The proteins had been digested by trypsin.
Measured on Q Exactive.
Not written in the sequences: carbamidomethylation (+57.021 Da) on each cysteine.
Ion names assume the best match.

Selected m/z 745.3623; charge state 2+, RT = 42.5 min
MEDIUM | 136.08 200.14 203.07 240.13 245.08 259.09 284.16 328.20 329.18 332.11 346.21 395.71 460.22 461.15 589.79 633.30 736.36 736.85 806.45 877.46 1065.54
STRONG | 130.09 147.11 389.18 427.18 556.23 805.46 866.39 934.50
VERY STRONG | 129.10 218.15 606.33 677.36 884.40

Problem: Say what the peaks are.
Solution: 147.11 y1, 218.15 y2, 346.21 y3, 606.33 y5, 677.36 y6, 805.46 y7, 934.50 y8, 589.79 y10(2+), 633.30 y11(2+), 427.18 b4, 556.23 b5, 884.40 b8, 129.10 y1-18, 130.09 y1-17, 200.14 y2-18, 328.20 y3-18, 329.18 y3-17, 866.39 b8-18, 284.16 a3, 736.36 precursor-18(2+), 736.85 precursor-17(2+), 203.07 internal-SD, 245.08 internal-DE, 259.09 internal-EE, 332.11 internal-SDE, 389.18 internal-PYQ, 460.22 internal-APYQ, 461.15 internal-SDEE, 136.08 imm(Y)

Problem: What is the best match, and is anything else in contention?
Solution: (pyro)-QLSDEEKAPYQAK - 99%

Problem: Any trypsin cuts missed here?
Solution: missed=1; after K7.

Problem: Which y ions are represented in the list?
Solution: y1, y2, y3, y5, y6, y7, y8, y10 and y11.